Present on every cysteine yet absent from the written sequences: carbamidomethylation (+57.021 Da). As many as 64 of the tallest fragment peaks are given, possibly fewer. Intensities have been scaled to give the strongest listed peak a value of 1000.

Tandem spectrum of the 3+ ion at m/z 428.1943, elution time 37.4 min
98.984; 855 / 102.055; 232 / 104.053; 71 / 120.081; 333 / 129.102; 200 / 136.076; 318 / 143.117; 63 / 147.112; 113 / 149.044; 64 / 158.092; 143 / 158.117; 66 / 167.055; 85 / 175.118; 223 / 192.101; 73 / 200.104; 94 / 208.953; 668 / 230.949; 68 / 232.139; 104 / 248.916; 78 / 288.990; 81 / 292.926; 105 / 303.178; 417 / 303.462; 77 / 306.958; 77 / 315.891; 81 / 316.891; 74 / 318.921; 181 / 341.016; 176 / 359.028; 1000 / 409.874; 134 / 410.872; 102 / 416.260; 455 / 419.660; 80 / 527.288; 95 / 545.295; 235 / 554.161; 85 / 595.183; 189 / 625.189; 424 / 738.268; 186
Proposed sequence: SRQEALEIAGR + an iron(III) ion in place of three protons (+52.911 Da) (site open)
Assignment confidence: very likely, 90%
Also possible: none found
Protein match: Translation initiation factor IF-3 (infC, A0ABN3ZDV7) | Position in protein: 25-35
Fragment matches: Imm-E (102.055); y1-NH3 (158.092); y1 (175.118); y2 (232.139); y3 (303.178); y4 (416.260); y5-H2O (527.288); y5 (545.295); b4 (554.161); b5 (625.189); b6 (738.268)

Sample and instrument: Source species: Bacillus atrophaeus ATCC 9372. Experimental condition: strain: ATCC 9372; material: spores; extract: SDS-PAGE single band, trypsin digest. The digest was prepared with trypsin. Measurements were performed with Q Exactive HF as the instrument.